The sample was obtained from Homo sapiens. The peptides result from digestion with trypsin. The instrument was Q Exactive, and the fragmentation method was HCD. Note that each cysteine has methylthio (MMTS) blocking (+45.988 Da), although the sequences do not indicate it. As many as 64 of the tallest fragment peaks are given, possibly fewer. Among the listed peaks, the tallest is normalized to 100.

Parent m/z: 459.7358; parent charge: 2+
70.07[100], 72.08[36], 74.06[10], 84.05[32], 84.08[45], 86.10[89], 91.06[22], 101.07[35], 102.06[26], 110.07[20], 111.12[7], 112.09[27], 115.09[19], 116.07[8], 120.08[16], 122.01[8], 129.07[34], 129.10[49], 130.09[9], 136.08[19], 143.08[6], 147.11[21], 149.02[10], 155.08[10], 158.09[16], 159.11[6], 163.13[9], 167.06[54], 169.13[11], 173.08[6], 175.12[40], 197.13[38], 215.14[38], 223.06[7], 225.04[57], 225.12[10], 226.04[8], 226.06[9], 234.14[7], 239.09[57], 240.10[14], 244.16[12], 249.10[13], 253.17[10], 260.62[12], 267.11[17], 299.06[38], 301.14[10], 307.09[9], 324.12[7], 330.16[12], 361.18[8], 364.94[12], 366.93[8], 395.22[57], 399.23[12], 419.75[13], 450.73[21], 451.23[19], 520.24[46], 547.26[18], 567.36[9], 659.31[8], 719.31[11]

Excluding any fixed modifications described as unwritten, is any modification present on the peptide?
None.

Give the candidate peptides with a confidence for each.
EIRPVCR - 0.90

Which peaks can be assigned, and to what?
immonium P = 70.07; immonium V = 72.08; immonium E-H2O = 84.05; immonium L/I = 86.10; a1 = 102.06; immonium R-NH3 = 112.09; y1-NH3 = 158.09; y1 = 175.12; a2 = 215.14; b2-H2O = 225.12; y4++ = 260.62; y2-NH3 = 307.09; y2 = 324.12; y5-NH3++ = 330.16; y6++ = 395.22; b3 = 399.23; precursor-H2O++ = 450.73; precursor-NH3++ = 451.23; y4 = 520.24; y5-NH3 = 659.31

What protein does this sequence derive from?
Spliceosome RNA helicase DDX39B (DDX39B, Q13838), residues 234 to 240.

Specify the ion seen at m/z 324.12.
Peak at m/z 324.12, assigned y2: the last 2 residues (CR), charge 1+.